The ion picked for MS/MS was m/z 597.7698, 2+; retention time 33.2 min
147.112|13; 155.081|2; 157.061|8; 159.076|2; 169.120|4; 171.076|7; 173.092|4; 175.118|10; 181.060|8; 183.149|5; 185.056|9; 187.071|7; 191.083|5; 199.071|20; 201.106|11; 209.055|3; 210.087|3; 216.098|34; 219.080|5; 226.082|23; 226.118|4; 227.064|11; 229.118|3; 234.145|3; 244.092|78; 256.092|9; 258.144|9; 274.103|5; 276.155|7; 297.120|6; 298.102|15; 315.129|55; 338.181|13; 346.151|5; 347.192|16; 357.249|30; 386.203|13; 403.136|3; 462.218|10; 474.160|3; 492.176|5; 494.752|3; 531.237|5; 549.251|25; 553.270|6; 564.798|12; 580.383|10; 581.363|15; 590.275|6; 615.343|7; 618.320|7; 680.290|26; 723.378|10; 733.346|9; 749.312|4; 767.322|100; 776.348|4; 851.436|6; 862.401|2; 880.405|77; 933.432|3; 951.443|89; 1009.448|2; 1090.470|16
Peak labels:
- y1 +K, 147.112
- y2 +E, 276.155
- y3 +A, 347.192
- y4 +D, 462.218
- y5 +S, 549.251
- y6 +M, 680.290
- y7 +S, 767.322
- y8 +L, 880.405
- y9 +A, 951.443
- b2 +NE, 244.092
- b3 +A, 315.129
- y2-H2O, 258.144
- y5-H2O, 531.237
- y7-H2O, 749.312
- y8-H2O, 862.401
- y9-H2O, 933.432
- b2-H2O, 226.082
- b2-NH3, 227.064
- b3-H2O, 297.120
- b3-NH3, 298.102
- a2, 216.098
- DA-CO internal, 159.076
- DA internal, 187.071
- SM-CO internal, 191.083
- SM internal, 219.080
- SDA-H2O internal, 256.092
- SDA internal, 274.103
What it could be: {"NEALSMSDAEK": "secure"}
PTMs: none
Molecular formula: C47H79N13O21S
Mass error: +1.4 ppm
Share of listed intensity explained: 69%
Bonds covered: 9 of 10
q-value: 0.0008
From protein: Probable alpha,alpha-trehalose-phosphate synthase [UDP-forming] 7 (TPS7, Q9LMI0)
Taxon: Arabidopsis thaliana
Neutral mass: 1193.525 Da
Order taken from the database: N1-E2

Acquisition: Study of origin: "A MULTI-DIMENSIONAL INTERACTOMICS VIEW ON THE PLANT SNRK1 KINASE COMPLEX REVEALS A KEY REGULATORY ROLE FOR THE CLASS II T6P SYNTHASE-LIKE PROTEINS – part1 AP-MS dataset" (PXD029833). The analysed material came from Arabidopsis thaliana. Cleaved with trypsin.